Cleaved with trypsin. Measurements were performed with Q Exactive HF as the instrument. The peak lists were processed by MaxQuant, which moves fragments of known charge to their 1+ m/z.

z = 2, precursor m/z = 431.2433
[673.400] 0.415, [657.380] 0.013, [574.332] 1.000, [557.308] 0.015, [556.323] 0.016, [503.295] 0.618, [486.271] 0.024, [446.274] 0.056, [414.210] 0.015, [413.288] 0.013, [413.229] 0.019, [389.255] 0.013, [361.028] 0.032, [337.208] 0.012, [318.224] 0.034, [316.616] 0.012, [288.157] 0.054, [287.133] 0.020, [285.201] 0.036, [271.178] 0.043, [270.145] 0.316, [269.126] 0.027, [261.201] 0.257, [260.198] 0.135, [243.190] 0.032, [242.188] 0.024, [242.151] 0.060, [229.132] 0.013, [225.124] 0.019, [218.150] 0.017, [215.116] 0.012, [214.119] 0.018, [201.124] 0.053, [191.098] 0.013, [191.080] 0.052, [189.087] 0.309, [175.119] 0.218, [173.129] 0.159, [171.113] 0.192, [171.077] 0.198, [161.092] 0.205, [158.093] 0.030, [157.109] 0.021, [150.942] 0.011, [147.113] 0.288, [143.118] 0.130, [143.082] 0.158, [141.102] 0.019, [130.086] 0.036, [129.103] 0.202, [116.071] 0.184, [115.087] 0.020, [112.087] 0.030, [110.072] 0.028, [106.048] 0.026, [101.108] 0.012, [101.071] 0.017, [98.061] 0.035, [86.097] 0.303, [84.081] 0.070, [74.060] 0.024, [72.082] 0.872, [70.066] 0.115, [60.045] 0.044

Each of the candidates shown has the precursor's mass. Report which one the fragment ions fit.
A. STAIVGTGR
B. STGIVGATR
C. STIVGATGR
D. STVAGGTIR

STVAGGTIR, labeled D.

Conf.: 0.99
Peak labels:
60.045 a1
72.082 imm V
74.060 imm T
86.097 imm L/I
112.087 imm R-NH3
143.118 internal VA-CO
157.109 y1-H2O
158.093 y1-NH3
161.092 a2
171.077 b2-H2O
171.113 internal VA
173.129 internal TV-CO
175.119 y1
189.087 b2
201.124 internal TV
270.145 b3-H2O
271.178 y2-NH3
287.133 internal AGGT
288.157 b3
337.208 y7²⁺
389.255 y3
446.274 y4
486.271 y5-NH3
503.295 y5
556.323 y6-H2O
557.308 y6-NH3
574.332 y6
673.400 y7